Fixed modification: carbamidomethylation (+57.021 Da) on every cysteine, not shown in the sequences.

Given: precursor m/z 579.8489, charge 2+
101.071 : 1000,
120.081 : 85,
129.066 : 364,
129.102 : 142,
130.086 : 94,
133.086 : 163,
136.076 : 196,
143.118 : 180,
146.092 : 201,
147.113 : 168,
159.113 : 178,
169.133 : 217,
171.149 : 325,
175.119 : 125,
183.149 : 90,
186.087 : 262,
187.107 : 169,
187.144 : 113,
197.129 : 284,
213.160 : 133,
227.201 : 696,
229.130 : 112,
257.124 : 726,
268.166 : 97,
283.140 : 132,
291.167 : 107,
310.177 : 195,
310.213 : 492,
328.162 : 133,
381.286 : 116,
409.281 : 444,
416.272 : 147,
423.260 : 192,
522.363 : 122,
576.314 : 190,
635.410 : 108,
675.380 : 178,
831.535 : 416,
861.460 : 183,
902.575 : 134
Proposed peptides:
1. AGQAPVLVIYK	near certain
Formula: C55H91N13O14; Monoisotopic mass: 1157.6808 Da; Explained intensity: 66%; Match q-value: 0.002; Observed mass: 1157.683 Da
Matched peaks: 101.071 (a2), 129.066 (b2), 129.102 (y1-H2O), 130.086 (y1-NH3), 136.076 (immonium Y), 147.113 (y1), 169.133 (internal PV-CO), 186.087 (internal GQ), 197.129 (internal PV), 213.160 (internal VL), 229.130 (a3), 257.124 (b3), 268.166 (internal APV), 310.177 (y2), 310.213 (internal PVL), 328.162 (b4), 409.281 (internal PVLV), 416.272 (y7^2+), 423.260 (y3), 522.363 (internal PVLVI), 635.410 (y5), 831.535 (y7), 902.575 (y8)

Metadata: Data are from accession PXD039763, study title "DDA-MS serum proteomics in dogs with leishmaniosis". The sample analysed here came from Canis lupus familiaris. Conditions of this sample: material: serum; extract: SCX elution 100 mM NH4HCO3. Peptides were generated by digestion with trypsin. The data come from Q Exactive.